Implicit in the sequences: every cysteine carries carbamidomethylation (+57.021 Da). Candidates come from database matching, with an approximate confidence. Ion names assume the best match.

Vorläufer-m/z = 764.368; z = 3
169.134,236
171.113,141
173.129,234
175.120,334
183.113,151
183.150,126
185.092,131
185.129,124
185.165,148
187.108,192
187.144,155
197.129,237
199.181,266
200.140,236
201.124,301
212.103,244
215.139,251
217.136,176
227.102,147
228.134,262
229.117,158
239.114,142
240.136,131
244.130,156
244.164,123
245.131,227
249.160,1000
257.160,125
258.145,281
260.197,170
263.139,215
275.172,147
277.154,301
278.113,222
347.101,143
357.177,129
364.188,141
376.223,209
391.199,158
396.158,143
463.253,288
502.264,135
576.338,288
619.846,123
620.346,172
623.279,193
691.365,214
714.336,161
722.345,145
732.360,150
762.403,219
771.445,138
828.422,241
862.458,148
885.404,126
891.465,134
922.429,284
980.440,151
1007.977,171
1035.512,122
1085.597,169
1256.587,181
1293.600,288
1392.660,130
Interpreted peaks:
275.172	y2 +QK
376.223	y3 +T
463.253	y4 +S
576.338	y5 +L
691.365	y6 +D
762.403	y7 +A
922.429	y8 +C
1035.512	y9 +L
1293.600	y11 +EE
1392.660	y12 +V
1007.977	y17++
277.154	b2 +IY
391.199	b3 +N
1256.587	b10
257.160	y2-H2O
258.145	y2-NH3
885.404	y15-H2O++
249.160	a2
347.101	internal-CAD
357.177	internal-NLE
Possible identities:
  IYNLEEHVEELCADLSTQK | 99%
Elemental formula: C98H155N25O36S
Intensity explained: 38%
From protein: acylaminoacyl-peptidase (dpf-5, Q9TYX1)
Protein positions: 127-145
Stretches of unproven order: I1-Y2, L4-H7, Q18-K19

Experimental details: Species listed for the study: Caenorhabditis elegans and Homo sapiens. The proteins were cleaved with trypsin. Peptides were fragmented with HCD and the spectra were recorded on Q Exactive HF.